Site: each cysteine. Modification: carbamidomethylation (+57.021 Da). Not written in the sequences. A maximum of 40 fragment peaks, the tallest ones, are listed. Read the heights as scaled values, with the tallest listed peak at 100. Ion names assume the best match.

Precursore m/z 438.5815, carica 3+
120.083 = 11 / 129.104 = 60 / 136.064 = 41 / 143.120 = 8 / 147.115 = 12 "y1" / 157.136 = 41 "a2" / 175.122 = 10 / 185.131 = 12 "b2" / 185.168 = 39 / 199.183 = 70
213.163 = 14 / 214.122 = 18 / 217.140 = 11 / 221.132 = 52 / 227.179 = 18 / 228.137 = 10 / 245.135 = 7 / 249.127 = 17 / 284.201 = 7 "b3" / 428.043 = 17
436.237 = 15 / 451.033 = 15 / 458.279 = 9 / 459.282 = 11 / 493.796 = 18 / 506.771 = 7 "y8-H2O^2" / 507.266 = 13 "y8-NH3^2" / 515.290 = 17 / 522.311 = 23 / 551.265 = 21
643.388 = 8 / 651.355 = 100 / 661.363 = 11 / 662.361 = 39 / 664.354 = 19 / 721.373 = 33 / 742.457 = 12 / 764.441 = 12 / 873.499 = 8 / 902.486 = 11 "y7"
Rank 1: AIVQEVYHNLK
Estimated probability: 90%
Next best: none close
Modifications: none
Elemental formula: C60H96N16O17
Matched intensity: 12%
Bond coverage: 4 of 10
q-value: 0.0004
Protein: Protein translocase subunit SecA (secA, A0A2X0Q177)
Location: 411-421
Organism: Brochothrix thermosphacta
Order not shown by the fragments: A1-I2, E5-L10

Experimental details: Conditions of this sample: material: bacterial cells; medium: meat simulation medium; time: exponential growth phase. Proteins were subjected to digestion with trypsin. The instrument in this experiment was Q Exactive HF-X; ions were fragmented by HCD.